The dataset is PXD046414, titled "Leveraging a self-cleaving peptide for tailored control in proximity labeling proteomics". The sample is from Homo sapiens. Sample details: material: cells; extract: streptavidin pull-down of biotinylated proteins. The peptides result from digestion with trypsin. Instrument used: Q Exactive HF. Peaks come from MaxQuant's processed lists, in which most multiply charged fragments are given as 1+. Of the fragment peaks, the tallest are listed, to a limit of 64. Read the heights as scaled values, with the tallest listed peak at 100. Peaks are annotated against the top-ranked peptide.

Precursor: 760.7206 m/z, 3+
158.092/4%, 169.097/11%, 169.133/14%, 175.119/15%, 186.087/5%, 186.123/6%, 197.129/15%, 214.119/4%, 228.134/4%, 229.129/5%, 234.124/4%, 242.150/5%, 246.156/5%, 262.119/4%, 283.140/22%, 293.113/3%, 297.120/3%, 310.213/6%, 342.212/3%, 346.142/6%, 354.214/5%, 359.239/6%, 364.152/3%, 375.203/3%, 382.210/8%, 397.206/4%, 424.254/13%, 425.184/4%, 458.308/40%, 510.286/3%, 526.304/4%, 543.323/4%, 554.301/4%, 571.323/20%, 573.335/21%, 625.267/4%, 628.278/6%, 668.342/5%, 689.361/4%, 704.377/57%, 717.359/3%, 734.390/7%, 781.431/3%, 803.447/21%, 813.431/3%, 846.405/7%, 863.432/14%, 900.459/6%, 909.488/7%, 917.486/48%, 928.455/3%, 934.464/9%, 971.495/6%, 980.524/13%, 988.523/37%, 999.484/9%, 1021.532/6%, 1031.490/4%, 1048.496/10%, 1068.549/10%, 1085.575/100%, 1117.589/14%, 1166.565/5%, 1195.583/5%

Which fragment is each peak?
175.119 y1, 246.156 y2, 359.239 y3, 458.308 y4, 573.335 y5, 704.377 y6, 803.447 y7, 917.486 y8, 988.523 y9, 1085.575 y10, 197.129 b2, 310.213 b3, 424.254 b4, 571.323 b5, 734.390 b6, 863.432 b7, 934.464 b8, 1048.496 b9, 1195.583 b10, 158.092 y1-NH3, 229.129 y2-NH3, 342.212 y3-NH3, 900.459 y8-NH3, 971.495 y9-NH3, 1068.549 y10-NH3, 554.301 b5-NH3, 717.359 b6-NH3, 846.405 b7-NH3, 1031.490 b9-NH3, 169.133 a2, 169.097 PA internal, 186.087 AN internal, 186.123 NV-CO internal, 214.119 NV internal, 228.134 LN internal, 234.124 NF-CO internal, 262.119 NF internal, 283.140 PAN internal, 293.113 YE internal, 346.142 VMD internal, 364.152 YEA internal, 375.203 LNF internal, 382.210 PANV internal, 425.184 NFY internal, 628.278 PANVMD internal

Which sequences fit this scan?
PVLNFYEANFPANVMDVIAR 99%

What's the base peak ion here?
m/z: 1085.575 | Ion: y10 | Description: the last 10 residues (PANVMDVIAR), charge 1+